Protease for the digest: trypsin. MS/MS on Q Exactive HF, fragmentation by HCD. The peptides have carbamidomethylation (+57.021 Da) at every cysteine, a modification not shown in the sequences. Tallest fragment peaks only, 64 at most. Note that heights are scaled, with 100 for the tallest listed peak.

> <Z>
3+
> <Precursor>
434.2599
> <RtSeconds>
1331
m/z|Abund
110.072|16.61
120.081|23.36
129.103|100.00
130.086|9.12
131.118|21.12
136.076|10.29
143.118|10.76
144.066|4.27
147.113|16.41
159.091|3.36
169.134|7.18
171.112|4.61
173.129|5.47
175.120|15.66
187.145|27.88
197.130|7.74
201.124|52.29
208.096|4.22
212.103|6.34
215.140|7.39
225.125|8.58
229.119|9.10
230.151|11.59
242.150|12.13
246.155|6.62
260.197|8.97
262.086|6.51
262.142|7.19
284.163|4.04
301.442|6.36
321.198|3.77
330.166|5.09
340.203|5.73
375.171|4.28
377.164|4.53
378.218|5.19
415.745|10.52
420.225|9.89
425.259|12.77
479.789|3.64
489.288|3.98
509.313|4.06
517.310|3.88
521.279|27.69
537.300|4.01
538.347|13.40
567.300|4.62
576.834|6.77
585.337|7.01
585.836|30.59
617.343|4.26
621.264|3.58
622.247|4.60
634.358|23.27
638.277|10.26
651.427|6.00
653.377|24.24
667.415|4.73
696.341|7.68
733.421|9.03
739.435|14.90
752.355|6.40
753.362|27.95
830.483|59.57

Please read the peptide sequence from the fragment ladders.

Neutral precursor mass: 1299.758 Da, from m/z 434.2599 at charge 3+.

Here is the y series, read from the C-terminus and starting from water plus a proton (19.018):
y1 147.113: +128.095 = K
y2 260.197: +113.084 = L/I
y3 420.225: +160.028 = C(+57.02)
y4 521.279: +101.054 = T
y5 634.358: +113.079 = L/I
y6 733.421: +99.063 = V
y7 830.483: +97.062 = P
Step from the final y ion to the whole peptide (MH+): 470.28 = residues left unassigned

From a start of one proton (1.007), the b ions read from the N-terminal end:
b2 242.150: +241.143 = tentatively L/I + Q, order unknown
b? 667.415: +425.265 = residues left unassigned

The complement of y 830.483 lies 229.14 from b 242.150: tentatively K + T, order unknown

Sequence with mass gaps: <gap 241.143><gap 229.14>PVLTCLK. Leu and Ile weigh the same, so both are written L.

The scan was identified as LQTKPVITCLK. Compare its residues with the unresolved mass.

The gap of 241.143 is LQ, calculated 241.143.
The gap of 229.14 is TK, calculated 229.143.
The peptide's calculated mass is 1299.758 Da.

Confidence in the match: 99%
Ions assigned: y1-H2O = 129.103, y1-NH3 = 130.086, y1 = 147.113, b2-NH3 = 225.125, b2 = 242.150, y2 = 260.197, internal ITC = 375.171, y7++ = 415.745, y3 = 420.225, y8++ = 479.789, y4 = 521.279, y10-H2O++ = 585.337, y10-NH3++ = 585.836, y5 = 634.358, b6 = 667.415, y6 = 733.421, y7 = 830.483